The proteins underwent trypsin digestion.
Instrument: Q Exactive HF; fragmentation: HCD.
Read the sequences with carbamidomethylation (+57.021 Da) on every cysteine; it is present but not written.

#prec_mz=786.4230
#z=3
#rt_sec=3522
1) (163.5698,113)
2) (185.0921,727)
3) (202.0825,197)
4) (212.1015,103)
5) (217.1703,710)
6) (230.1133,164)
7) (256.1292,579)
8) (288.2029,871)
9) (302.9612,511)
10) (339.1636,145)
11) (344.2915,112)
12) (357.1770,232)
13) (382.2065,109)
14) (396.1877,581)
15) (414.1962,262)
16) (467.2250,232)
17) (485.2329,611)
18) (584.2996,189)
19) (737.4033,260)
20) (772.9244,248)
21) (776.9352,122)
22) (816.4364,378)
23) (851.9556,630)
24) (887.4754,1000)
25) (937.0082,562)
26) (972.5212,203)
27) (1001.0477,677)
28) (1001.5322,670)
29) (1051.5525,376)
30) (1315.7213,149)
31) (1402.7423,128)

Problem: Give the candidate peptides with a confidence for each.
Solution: [Acetyl]-AAATGAVAASAASGQAEGKKITDLR [0.90]

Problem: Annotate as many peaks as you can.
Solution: 185.09 = b2 | 212.10 = internal ATG-H2O | 230.11 = internal ATG | 256.13 = b3 | 288.20 = y2 | 339.16 = b4-H2O | 357.18 = b4 | 396.19 = b5-H2O | 414.20 = b5 | 467.23 = b6-H2O | 485.23 = b6 | 584.30 = b7 | 737.40 = y14^2+ | 772.92 = y15^2+ | 816.44 = y16^2+ | 851.96 = y17^2+ | 887.48 = y18^2+ | 937.01 = y19^2+ | 972.52 = y20^2+ | 1001.05 = y21^2+ | 1051.55 = y22^2+ | 1315.72 = y12 | 1402.74 = y13

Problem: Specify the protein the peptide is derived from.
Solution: SAFB-like transcription modulator (SLTM, Q9NWH9), residues 2 to 26.